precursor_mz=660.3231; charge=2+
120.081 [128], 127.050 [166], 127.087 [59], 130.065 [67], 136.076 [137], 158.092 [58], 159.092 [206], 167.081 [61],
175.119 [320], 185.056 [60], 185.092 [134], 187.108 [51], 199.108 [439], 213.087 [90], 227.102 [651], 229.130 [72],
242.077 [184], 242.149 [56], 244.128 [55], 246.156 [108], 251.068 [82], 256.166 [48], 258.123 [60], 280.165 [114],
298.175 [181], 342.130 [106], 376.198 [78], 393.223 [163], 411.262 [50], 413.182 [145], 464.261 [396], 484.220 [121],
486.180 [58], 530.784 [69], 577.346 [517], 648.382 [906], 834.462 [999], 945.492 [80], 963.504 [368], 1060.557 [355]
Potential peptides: {"GSDPEWALAFAR": "99%"}
Elemental formula: C60H86N16O18
Calculated mass: 1318.6306 Da
Precursor error: +0.8 ppm
Explained intensity: 88%
Backbone bonds with an ion: 9 of 11
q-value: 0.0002
Source protein: Proline iminopeptidase (PTSG_12122, F2U7N2)
Organism: Salpingoeca rosetta
Fragment annotation: {"F immonium": 120.081, "b2-H2O+": 127.050, "y1-NH3+": 158.092, "W immonium": 159.092, "y1+": 175.119, "int(DP-CO)": 185.092, "int(PE-CO)": 199.108, "int(DP)": 213.087, "int(PE)": 227.102, "y2-NH3+": 229.130, "b3-H2O+": 242.077, "y2+": 246.156, "int(ALA)": 256.166, "int(WA)": 258.123, "int(DPE)": 342.130, "y3-NH3+": 376.198, "y3+": 393.223, "int(PEW)": 413.182, "y4+": 464.261, "int(PEWA)": 484.220, "b5+": 486.180, "y9++": 530.784, "y5+": 577.346, "y6+": 648.382, "y7+": 834.462, "y8-H2O+": 945.492, "y8+": 963.504, "y9+": 1060.557}

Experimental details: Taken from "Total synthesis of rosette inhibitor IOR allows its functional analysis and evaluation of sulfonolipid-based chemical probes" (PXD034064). Photoaffinity probe (7.5 µM) labelling with UV crosslinking, then click chemistry to biotin-TAMRA. Streptavidin enrichment with on-bead trypsin/Lys-C digestion, or in-gel digestion. Nano-LC on a 50 cm C18 column, DDA on Q Exactive Plus/HF. Proteins were cut into peptides with trypsin.